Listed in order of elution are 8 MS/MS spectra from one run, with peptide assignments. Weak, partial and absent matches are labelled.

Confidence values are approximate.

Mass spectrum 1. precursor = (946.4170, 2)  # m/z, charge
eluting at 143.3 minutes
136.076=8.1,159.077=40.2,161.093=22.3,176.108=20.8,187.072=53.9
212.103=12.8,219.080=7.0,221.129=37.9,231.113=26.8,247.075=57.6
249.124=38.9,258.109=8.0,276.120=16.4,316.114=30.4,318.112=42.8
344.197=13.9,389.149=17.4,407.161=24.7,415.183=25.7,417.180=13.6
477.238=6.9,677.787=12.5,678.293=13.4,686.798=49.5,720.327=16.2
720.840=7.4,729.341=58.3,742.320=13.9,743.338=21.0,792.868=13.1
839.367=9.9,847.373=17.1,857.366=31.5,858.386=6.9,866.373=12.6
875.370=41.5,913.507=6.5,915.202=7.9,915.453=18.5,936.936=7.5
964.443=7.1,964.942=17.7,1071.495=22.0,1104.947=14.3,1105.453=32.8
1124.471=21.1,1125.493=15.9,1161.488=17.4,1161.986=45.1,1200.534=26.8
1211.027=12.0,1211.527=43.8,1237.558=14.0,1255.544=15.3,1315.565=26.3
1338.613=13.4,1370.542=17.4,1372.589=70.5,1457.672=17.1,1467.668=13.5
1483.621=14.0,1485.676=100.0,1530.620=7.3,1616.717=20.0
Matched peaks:
- y2 +AA, 161.093
- y3 +D, 276.120
- y4 +M, 407.161
- y14, 1530.620
- b2 +FT, 249.124
- b4 +LD, 477.238
- b7 +C[+57.0215]TH, 875.370
- b9 +PV, 1071.495
- b10 +E, 1200.534
- b11 +D, 1315.565
- b12 +G, 1372.589
- b12++, 686.798
- b13 +I, 1485.676
- b13++, 743.338
- b14 +M, 1616.717
- b15++ +D, 866.373
- y3-H2O, 258.109
- y4-H2O, 389.149
- y12-H2O, 1237.558
- b2-H2O, 231.113
- b3-H2O, 344.197
- b7-H2O, 857.366
- b12-H2O++, 677.787
- b13-H2O, 1467.668
- a2, 221.129
- a7, 847.373
- a13, 1457.672
- int DA-CO, 159.077
- int DA, 187.072
- int MD-CO, 219.080
- int MD, 247.075
- int MDA, 318.112
- int EDGI, 415.183
- int DGIM, 417.180
- b12-H2O++ 13C, 678.293
Best hit: FTLDC[+57.0215]THPVEDGIMDAA
Reliability: near certain
Protein: Large ribosomal subunit protein eL22 (Rpl22, P67984)
Neutral mass: 1890.819 Da

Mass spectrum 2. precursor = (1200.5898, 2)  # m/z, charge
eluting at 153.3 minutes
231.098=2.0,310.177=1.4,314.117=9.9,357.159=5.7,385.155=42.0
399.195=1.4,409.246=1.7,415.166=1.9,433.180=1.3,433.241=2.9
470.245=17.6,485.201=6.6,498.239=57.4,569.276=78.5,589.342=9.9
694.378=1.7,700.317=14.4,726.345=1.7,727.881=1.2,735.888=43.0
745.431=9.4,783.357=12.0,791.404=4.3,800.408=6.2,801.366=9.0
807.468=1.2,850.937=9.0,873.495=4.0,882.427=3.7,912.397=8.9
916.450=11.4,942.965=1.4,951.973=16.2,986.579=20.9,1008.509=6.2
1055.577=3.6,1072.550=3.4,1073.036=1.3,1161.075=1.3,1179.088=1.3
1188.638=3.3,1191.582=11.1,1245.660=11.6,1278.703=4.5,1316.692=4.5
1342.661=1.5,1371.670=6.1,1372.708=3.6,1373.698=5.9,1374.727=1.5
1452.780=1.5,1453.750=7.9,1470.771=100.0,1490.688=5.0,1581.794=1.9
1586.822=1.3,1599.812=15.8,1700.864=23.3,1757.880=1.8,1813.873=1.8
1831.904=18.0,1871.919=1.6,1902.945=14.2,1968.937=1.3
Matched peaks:
- y4, 433.241
- y5 +R, 589.342
- y7 +GV, 745.431
- y8 +Q, 873.495
- y9 +L, 986.579
- y11 +SD, 1188.638
- y12 +G, 1245.660
- y13 +A, 1316.692
- y15 +PG, 1470.771
- y15++, 735.888
- y16 +E, 1599.812
- y16++, 800.408
- y17 +T, 1700.864
- y17++, 850.937
- y18 +M, 1831.904
- y18++, 916.450
- y19 +A, 1902.945
- y19++, 951.973
- y20++ +I, 1008.509
- y22++ +GA, 1072.550
- b3 +C[+39.9949]IG, 314.117
- b4 +A, 385.155
- b5 +I, 498.239
- b6 +A, 569.276
- b7 +M, 700.317
- b8 +T, 801.366
- y15-NH3, 1453.750
- y16-H2O, 1581.794
- y16-H2O++, 791.404
- y18-H2O, 1813.873
- y19-H2O++, 942.965
- b8-H2O, 783.357
- b9-H2O, 912.397
- a4, 357.159
- a5, 470.245
- precursor-H2O++, 1191.582
- int TE, 231.098
- int PGAGSD, 485.201
Best hit: C[+39.9949]IGAIAMTEPGAGSDLQGVRTNAK
Reliability: likely
Neutral mass: 2399.165 Da

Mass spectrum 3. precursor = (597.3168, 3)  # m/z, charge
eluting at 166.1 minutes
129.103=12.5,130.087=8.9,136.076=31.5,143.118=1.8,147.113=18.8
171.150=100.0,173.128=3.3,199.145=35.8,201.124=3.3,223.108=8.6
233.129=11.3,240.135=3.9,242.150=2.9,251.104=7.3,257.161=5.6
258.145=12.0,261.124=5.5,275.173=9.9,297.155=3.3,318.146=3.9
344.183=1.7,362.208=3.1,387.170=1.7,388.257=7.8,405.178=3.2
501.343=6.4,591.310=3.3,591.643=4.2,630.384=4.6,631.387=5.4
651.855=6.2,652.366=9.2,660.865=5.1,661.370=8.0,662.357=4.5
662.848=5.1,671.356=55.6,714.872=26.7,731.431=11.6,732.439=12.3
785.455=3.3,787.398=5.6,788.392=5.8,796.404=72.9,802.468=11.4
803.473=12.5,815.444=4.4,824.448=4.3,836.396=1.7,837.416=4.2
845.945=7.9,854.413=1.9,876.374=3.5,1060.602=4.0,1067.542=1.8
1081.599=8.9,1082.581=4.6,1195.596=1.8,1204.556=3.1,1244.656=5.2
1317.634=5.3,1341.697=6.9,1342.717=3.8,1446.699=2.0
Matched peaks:
- y1 +K, 147.113
- y2 +Q, 275.173
- y3 +L, 388.257
- y4 +I, 501.343
- y5 +E[+21.9819], 652.366
- y7 +AT, 824.448
- y10 +GSL, 1081.599
- y11 +Y, 1244.656
- y12 +P, 1341.697
- y12++, 671.356
- y13++ +S, 714.872
- y14++ +Y, 796.404
- y15++ +V, 845.945
- b2 +VV, 199.145
- b3 +Y, 362.208
- y1-H2O, 129.103
- y1-NH3, 130.087
- y2-H2O, 257.161
- y2-NH3, 258.145
- y12-H2O++, 662.357
- y12-NH3++, 662.848
- y14-H2O++, 787.398
- a2, 171.150
- precursor-H2O+++, 591.310
- precursor-NH3+++, 591.643
- int SL-CO, 173.128
- int SL, 201.124
- int YS-CO, 223.108
- int PY-CO, 233.129
- int LQ, 242.150
- int YS, 251.104
- int PY, 261.124
- int PYG, 318.146
- int SPYG, 405.178
- immonium Y, 136.076
Best hit: VVYSPYGSLATEILQK + a sodium ion in place of a proton (+21.982 Da) (site open)
Reliability: very likely
Neutral mass: 1788.929 Da

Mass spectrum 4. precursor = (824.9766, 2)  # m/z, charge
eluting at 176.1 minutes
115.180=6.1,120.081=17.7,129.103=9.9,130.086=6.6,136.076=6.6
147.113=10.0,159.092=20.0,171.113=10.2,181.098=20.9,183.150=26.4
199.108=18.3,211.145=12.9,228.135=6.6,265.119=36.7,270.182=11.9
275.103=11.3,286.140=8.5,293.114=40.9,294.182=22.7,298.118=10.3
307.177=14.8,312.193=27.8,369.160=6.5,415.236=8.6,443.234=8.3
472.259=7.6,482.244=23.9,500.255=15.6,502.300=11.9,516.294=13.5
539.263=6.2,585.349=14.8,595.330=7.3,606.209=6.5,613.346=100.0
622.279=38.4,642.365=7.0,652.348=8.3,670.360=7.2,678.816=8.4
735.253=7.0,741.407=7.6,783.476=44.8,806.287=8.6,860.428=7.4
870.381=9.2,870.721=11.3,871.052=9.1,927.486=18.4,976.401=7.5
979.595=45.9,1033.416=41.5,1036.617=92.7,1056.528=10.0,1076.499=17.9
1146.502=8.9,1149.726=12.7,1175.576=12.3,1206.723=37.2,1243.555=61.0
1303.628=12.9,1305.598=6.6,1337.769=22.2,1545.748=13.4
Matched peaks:
- y1 +K, 147.113
- y5, 502.300
- y8 +PAI, 783.476
- y10 +PV, 979.595
- y11 +G, 1036.617
- y13 +GI, 1206.723
- y14 +M, 1337.769
- b2 +PT, 199.108
- b3 +I, 312.193
- b4 +M, 443.234
- b5 +G, 500.255
- b7 +IG, 670.360
- y1-H2O, 129.103
- y1-NH3, 130.086
- b2-H2O, 181.098
- b3-H2O, 294.182
- b5-H2O, 482.244
- b6-H2O, 595.330
- b7-H2O, 652.348
- a2, 171.113
- a4, 415.236
- a5, 472.259
- a7, 642.365
- int IN, 228.135
Best hit: PTIMGIGPVPAINGALK
Reliability: near certain
Protein: 3-ketoacyl-CoA thiolase, mitochondrial (Acaa2, Q8BWT1)
Neutral mass: 1647.939 Da

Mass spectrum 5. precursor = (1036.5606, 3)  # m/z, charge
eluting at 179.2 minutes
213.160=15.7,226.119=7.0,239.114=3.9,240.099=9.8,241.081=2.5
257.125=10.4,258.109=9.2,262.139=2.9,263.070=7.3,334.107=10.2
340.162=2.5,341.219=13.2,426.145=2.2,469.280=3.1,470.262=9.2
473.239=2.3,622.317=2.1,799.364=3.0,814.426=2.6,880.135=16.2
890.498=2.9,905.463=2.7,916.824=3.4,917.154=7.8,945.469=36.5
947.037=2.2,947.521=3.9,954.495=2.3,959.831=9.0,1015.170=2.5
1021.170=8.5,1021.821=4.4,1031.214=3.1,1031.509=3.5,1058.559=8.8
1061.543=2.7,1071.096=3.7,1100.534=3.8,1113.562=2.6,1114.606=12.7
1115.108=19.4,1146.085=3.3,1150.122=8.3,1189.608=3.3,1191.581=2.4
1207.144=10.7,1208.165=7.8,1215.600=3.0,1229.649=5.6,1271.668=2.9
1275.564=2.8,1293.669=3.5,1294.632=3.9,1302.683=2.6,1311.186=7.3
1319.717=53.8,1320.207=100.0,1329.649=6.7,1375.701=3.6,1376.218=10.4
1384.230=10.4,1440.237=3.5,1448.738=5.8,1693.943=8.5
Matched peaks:
- y2 +DK, 262.139
- y5 +NFV, 622.317
- y8 +PPE, 945.469
- y8++, 473.239
- y9 +L, 1058.559
- y16++, 890.498
- y17++ +I, 947.037
- y19++ +TF, 1071.096
- y20++ +S, 1114.606
- y21++ +A, 1150.122
- y22++ +N, 1207.144
- y23++ +Q[+0.9840], 1271.668
- y24++ +P, 1320.207
- y25++ +Q, 1384.230
- b2 +LV, 213.160
- b3 +Q, 341.219
- b4 +Q, 469.280
- b11, 1215.600
- y24-H2O++, 1311.186
- y25-NH3++, 1375.701
- int QP, 226.119
- int QQ, 257.125
- y20++ 13C, 1115.108
Best hit: LVQQPQ[+0.9840]NASTFINRPALGILPPENFVDK
Reliability: likely
Other possibilities: LVQQ[+0.9840]PQNASTFINRPALGILPPENFVDK - long shot; LVQQPQN[+0.9840]ASTFINRPALGILPPENFVDK - long shot
Too few site-determining ions to place the modification firmly.
Protein: 4-aminobutyrate aminotransferase, mitochondrial (Abat, P61922)
Neutral mass: 3106.660 Da

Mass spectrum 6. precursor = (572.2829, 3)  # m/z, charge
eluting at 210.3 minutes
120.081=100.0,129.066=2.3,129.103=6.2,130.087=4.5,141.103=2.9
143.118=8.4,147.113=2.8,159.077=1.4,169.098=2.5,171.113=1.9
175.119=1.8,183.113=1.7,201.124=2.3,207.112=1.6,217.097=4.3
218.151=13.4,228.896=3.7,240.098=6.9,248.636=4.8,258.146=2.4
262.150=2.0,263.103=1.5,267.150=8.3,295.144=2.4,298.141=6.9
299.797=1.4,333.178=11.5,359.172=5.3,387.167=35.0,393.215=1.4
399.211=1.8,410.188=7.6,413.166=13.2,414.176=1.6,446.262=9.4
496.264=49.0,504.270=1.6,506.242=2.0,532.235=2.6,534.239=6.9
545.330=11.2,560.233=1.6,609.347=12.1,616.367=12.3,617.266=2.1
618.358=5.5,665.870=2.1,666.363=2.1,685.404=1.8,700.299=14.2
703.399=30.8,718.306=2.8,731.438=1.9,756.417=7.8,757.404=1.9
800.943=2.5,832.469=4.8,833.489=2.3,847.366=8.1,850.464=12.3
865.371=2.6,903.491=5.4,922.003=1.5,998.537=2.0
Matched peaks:
- y1 +K, 147.113
- y2 +A, 218.151
- y3 +D, 333.178
- y4 +I, 446.262
- y5 +V, 545.330
- y6 +A, 616.367
- y7 +S, 703.399
- y8 +F, 850.464
- b2 +PA, 169.098
- b3 +E, 298.141
- b4 +D, 413.166
- b5 +F, 560.233
- b7 +GT, 718.306
- b8 +F, 865.371
- y1-H2O, 129.103
- y1-NH3, 130.087
- y2-NH3, 201.124
- b7-H2O, 700.299
- b8-H2O, 847.366
- a2, 141.103
- int AV-CO, 143.118
- int GT, 159.077
- int AV, 171.113
- int SAV, 258.146
- int DF, 263.103
- int FF-CO, 267.150
- int FF, 295.144
- immonium F, 120.081
Best hit: PAEDFGTFFSAVIDAK
Reliability: near certain
Protein: Delta-1-pyrroline-5-carboxylate dehydrogenase, mitochondrial (Aldh4a1, Q8CHT0)
Neutral mass: 1713.827 Da

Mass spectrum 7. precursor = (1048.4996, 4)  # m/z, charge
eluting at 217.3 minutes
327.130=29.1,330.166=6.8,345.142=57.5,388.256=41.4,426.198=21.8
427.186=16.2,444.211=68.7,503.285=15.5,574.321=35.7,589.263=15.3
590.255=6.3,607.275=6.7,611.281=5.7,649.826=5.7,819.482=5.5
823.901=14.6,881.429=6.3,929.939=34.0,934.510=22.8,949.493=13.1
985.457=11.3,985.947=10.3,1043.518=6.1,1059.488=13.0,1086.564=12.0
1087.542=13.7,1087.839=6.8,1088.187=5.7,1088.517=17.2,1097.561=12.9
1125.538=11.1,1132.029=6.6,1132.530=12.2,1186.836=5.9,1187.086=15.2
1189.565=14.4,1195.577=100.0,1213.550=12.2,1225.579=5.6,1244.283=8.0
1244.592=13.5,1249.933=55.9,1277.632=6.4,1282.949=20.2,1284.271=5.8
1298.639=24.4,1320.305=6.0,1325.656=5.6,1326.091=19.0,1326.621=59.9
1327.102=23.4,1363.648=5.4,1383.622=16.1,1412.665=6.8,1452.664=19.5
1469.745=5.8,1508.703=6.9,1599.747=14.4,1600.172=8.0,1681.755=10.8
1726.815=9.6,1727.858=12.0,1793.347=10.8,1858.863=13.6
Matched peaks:
- y4, 388.256
- y5 +N[+0.9840], 503.285
- y6 +A, 574.321
- y9 +FLD, 949.493
- y10 +H, 1086.564
- y12 +PD, 1298.639
- y12++, 649.826
- y13 +N, 1412.665
- y15++ +SF, 823.901
- y17 +PD, 1858.863
- y17++, 929.939
- y20++ +FEQ, 1132.029
- y21++ +Y, 1213.550
- y23++ +PQ, 1326.091
- y24++ +D, 1383.622
- y26++ +LH, 1508.703
- y29+++ +SSA, 1087.839
- y30+++ +L, 1125.538
- y32+++ +PI, 1195.577
- y33+++ +Y, 1249.933
- y34+++ +V, 1282.949
- b3 +NTE, 345.142
- b4 +V, 444.211
- b5 +Y, 607.275
- y18-NH3++, 985.457
- b3-H2O, 327.130
- b4-H2O, 426.198
- b4-NH3, 427.186
- b5-H2O, 589.263
- b5-NH3, 590.255
- b10-NH3, 1087.542
- int TEV, 330.166
- y20++ 13C, 1132.530
Best hit: NTEVYPILSSALHDPQYFEQPDSFNPDHFLDAN[+0.9840]GALK
Reliability: near certain
Neutral mass: 4189.969 Da

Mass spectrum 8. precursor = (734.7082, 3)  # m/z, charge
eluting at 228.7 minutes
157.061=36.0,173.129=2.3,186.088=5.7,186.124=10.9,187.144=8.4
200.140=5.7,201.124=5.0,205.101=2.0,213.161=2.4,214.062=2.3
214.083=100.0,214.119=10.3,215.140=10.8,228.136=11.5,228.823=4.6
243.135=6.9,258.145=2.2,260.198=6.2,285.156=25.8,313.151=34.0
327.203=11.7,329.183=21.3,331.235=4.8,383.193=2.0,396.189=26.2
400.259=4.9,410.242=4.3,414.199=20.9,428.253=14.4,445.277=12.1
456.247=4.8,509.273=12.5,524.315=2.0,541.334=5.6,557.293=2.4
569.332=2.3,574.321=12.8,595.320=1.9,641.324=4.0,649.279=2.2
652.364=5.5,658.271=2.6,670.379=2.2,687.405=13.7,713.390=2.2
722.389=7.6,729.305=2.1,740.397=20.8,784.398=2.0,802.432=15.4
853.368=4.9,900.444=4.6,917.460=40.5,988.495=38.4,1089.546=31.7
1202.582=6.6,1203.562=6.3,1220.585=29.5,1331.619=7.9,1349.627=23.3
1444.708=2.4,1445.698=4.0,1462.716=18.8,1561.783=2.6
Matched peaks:
- y2 +LK, 260.198
- y3 +A, 331.235
- y4 +N, 445.277
- y5 +E, 574.321
- y6 +L, 687.405
- y7 +D, 802.432
- y8 +D, 917.460
- y9 +A, 988.495
- y10 +T, 1089.546
- y11 +M, 1220.585
- y12 +E, 1349.627
- y13 +L, 1462.716
- y14 +V, 1561.783
- b2 +[+27.9949]-GA, 157.061
- b3 +G, 214.083
- b4 +V, 313.151
- b5 +T, 414.199
- b7 +LN, 641.324
- b8 +V, 740.397
- y4-NH3, 428.253
- y5-NH3, 557.293
- y6-NH3, 670.379
- y11-H2O, 1202.582
- y11-NH3, 1203.562
- y12-H2O, 1331.619
- y13-H2O, 1444.708
- y13-NH3, 1445.698
- b5-H2O, 396.189
- b6-H2O, 509.273
- b8-H2O, 722.389
- a3, 186.088
- a4, 285.156
- int VT-CO, 173.129
- int NV-CO, 186.124
- int TL-CO, 187.144
- int LN-CO, 200.140
- int VT, 201.124
- int VL, 213.161
- int NV, 214.119
- int TL, 215.140
- int LN, 228.136
- int LE, 243.135
- int GVT, 258.145
- int LNV, 327.203
- int TLN, 329.183
- int NVLE, 456.247
Best hit: [+27.9949]-GAGVTLNVLEMTADDLENALK
Reliability: very likely
Neutral mass: 2201.103 Da

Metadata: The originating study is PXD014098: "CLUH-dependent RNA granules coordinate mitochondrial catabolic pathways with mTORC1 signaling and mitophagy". The biological source of the sample is Mus musculus. The protein sample was treated with trypsin for digestion. The instrument was Q Exactive, and the fragmentation method was HCD.